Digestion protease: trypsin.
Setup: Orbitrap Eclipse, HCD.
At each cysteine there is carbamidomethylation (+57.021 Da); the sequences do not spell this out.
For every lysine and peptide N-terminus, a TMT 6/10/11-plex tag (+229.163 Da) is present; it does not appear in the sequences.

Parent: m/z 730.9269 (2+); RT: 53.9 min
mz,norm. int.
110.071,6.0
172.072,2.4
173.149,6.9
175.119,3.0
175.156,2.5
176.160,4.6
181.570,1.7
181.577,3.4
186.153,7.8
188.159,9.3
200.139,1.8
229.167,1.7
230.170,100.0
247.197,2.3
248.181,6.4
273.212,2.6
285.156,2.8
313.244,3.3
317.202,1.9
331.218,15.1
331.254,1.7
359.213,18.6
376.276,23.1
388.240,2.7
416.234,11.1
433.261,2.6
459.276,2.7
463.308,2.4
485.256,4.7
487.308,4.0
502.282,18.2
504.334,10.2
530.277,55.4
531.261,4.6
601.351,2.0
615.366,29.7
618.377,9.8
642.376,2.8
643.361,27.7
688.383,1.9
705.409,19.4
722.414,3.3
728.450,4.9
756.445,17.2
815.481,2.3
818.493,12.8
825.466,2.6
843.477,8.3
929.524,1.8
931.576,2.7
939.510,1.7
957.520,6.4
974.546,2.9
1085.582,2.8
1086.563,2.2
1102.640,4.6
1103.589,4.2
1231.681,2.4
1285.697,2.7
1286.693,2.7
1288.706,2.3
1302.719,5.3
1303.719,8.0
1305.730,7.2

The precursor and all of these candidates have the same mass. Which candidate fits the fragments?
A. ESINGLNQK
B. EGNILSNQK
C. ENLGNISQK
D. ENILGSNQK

B

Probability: 99%
Ions assigned: [(376.276, "y1"), (504.334, "y2"), (618.377, "y3"), (705.409, "y4"), (818.493, "y5"), (931.576, "y6"), (1102.640, "y8"), (359.213, "b1"), (416.234, "b2"), (530.277, "b3"), (643.361, "b4"), (756.445, "b5"), (843.477, "b6"), (957.520, "b7"), (1085.582, "b8"), (487.308, "y2-NH3"), (601.351, "y3-NH3"), (688.383, "y4-NH3"), (825.466, "b6-H2O"), (939.510, "b7-H2O"), (331.218, "a1"), (388.240, "a2"), (502.282, "a3"), (615.366, "a4"), (728.450, "a5"), (815.481, "a6"), (929.524, "a7"), (722.414, "parent-NH3(2+)"), (172.072, "internal GN"), (285.156, "internal GNI"), (230.170, "intact tag")]